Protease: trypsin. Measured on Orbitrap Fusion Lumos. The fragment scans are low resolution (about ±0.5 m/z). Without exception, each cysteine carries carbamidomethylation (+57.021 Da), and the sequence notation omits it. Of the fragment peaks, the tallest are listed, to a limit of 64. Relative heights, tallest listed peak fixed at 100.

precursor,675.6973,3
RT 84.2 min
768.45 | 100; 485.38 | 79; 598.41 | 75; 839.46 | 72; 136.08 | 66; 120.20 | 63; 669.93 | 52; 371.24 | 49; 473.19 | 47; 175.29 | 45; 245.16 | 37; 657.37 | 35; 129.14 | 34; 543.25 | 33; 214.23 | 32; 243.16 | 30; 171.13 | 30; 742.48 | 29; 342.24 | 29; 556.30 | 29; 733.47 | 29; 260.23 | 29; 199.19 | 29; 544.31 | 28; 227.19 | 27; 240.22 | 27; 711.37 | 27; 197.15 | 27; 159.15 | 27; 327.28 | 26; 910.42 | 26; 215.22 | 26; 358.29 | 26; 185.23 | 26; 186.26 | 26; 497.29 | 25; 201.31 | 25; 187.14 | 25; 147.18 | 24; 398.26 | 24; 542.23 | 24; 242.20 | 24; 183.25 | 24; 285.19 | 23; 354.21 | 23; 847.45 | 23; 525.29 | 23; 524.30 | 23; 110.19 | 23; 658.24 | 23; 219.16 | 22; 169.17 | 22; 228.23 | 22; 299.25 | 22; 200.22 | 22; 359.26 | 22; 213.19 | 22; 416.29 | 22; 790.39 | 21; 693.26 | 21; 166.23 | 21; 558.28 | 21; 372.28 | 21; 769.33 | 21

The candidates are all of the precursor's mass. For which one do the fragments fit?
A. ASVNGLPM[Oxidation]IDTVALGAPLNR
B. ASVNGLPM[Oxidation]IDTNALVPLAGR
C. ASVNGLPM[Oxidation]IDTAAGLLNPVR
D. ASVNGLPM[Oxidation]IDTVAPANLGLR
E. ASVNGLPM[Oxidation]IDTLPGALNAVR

Option C: ASVNGLPM[Oxidation]IDTAAGLLNPVR.

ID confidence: 99%
Assigned peaks:
- 159.15: b2
- 175.29: y1
- 240.22: b3-18
- 243.16: y4^2
- 354.21: b4-18 or y3-17
- 371.24: y3
- 485.38: y4
- 524.30: b6-18
- 525.29: b6-17
- 542.23: b6
- 558.28: b11^2
- 598.41: y5
- 669.93: precursor-18^3
- 711.37: y6
- 742.48: y14^2
- 768.45: y7
- 769.33: y7+i
- 839.46: y8
- 910.42: y9